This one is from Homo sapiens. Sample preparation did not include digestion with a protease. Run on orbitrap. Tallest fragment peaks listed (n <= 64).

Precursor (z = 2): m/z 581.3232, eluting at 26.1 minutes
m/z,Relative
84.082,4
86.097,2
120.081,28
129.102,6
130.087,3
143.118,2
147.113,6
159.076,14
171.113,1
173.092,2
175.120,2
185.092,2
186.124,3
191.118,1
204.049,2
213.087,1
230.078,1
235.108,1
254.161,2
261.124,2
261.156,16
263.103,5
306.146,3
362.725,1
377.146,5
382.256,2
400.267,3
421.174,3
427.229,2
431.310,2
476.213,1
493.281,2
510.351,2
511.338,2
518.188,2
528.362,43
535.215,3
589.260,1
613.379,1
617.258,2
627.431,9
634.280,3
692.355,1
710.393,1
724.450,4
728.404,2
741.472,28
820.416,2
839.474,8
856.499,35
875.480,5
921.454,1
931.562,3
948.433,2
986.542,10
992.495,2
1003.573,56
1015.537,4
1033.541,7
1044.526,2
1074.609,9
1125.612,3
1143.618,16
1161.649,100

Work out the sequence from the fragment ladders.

Precursor: m/z 581.3232; charge: 2+; neutral mass: 1160.632 Da.

y ions, from the C-terminus, starting at water plus a proton (19.018):
y1 147.113: +128.095 = K
y3 431.310: +284.197 = maybe K + R; order not shown
y4 528.362: +97.052 = P
y5 627.431: +99.069 = V
y6 741.472: +114.041 = N
y7 856.499: +115.027 = D
y8 1003.573: +147.074 = F
y9 1074.609: +71.036 = A
From the last y ion to the whole peptide (MH+): 87.03 = S

b ladder, starting at 1.007 for a proton, read from the N-terminus:
b2 159.076: +158.069 = maybe A + S, or G + T; order not shown
b3 306.146: +147.070 = F
b4 421.174: +115.028 = D
b5 535.215: +114.041 = N
b6 634.280: +99.065 = V
b? 1015.537: +381.257 = an unresolved gap
Mass difference, last b ion to MH+ minus H2O: 128.09 = K

Reading, N- to C-terminus: SAFDNVP{284.197}K (unresolved stretches are given as masses).

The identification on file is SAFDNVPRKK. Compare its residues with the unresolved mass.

RK accounts for the 284.197 gap (calc. 284.196).
The peptide's calculated mass is 1160.630 Da.

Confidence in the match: 99%
Peak labels:
y1: 147.113
y3: 431.310
y4: 528.362
y5: 627.431
y6: 741.472
y7: 856.499
y8: 1003.573
y9: 1074.609
b2: 159.076
b3: 306.146
b4: 421.174
b5: 535.215
b6: 634.280
b9: 1015.537
y1-H2O: 129.102
y1-NH3: 130.087
y4-H2O: 510.351
y4-NH3: 511.338
y6-NH3: 724.450
y6-NH3²⁺: 362.725
y7-NH3: 839.474
y8-NH3: 986.542
y8-H2O²⁺: 493.281
b5-NH3: 518.188
b6-NH3: 617.258
int(DN): 230.078
int(FD-CO): 235.108
int(PR): 254.161
int(FD): 263.103
int(FDN): 377.146
int(PRK): 382.256
int(FDNV): 476.213
imm. K-NH3: 84.082
imm. F: 120.081